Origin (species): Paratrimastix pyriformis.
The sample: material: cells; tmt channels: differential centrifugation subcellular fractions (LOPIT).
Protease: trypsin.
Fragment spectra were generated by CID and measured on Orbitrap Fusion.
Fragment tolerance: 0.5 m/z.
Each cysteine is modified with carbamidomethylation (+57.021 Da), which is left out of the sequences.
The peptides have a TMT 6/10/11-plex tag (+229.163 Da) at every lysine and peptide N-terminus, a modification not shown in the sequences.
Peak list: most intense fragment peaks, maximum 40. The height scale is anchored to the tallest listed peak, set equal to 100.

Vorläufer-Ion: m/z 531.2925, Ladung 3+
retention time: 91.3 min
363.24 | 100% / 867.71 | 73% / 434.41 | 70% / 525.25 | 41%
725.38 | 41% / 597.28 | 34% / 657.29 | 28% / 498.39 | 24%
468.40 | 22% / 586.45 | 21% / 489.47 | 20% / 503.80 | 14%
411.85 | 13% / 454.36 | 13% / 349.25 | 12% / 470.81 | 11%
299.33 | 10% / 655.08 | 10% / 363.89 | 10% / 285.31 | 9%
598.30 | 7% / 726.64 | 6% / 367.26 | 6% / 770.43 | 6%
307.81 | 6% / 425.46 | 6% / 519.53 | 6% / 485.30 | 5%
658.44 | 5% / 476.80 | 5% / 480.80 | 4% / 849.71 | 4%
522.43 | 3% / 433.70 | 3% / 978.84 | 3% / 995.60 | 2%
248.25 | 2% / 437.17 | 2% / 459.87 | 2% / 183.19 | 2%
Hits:
- HMVQPLATYFR [0.99]
Mods: only the fixed ones; Chemical formula: C71[13C]4H115N18[15N]O17S; Cleavages seen: 7 of 10; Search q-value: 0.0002; Protein: Membrane-associated protein (PAPYR_1043, A0ABQ8UVC9); Protein positions: 1131-1141; Protein's organism: Paratrimastix pyriformis; Observed mass: 1590.856 Da
Explained peaks:
363.24 | 100% "b4^2+" / 867.71 | 73% "y7" / 434.41 | 70% "y7^2+" / 525.25 | 41% "p-18^3+"
725.38 | 41% "b4" / 597.28 | 34% "b3" / 657.29 | 28% "y5" / 498.39 | 24% "b2 or y8^2+"
468.40 | 22% "b6^2+" / 586.45 | 21% "y4" / 489.47 | 20% "y8-18^2+" / 503.80 | 14% "b7^2+"
411.85 | 13% "b5^2+" / 454.36 | 13% "unassigned" / 349.25 | 12% "unassigned" / 470.81 | 11% "unassigned"
299.33 | 10% "b3^2+" / 655.08 | 10% "unassigned" / 363.89 | 10% "unassigned" / 285.31 | 9% "unassigned"
598.30 | 7% "b3 isotope" / 726.64 | 6% "unassigned" / 367.26 | 6% "b1" / 770.43 | 6% "y6"
307.81 | 6% "unassigned" / 425.46 | 6% "y7-18^2+" / 519.53 | 6% "unassigned" / 485.30 | 5% "y3"
658.44 | 5% "y5 isotope" / 476.80 | 5% "unassigned" / 480.80 | 4% "unassigned" / 849.71 | 4% "unassigned"
522.43 | 3% "unassigned" / 433.70 | 3% "unassigned" / 978.84 | 3% "unassigned" / 995.60 | 2% "y8"
248.25 | 2% "unassigned" / 437.17 | 2% "unassigned" / 459.87 | 2% "unassigned" / 183.19 | 2% "unassigned"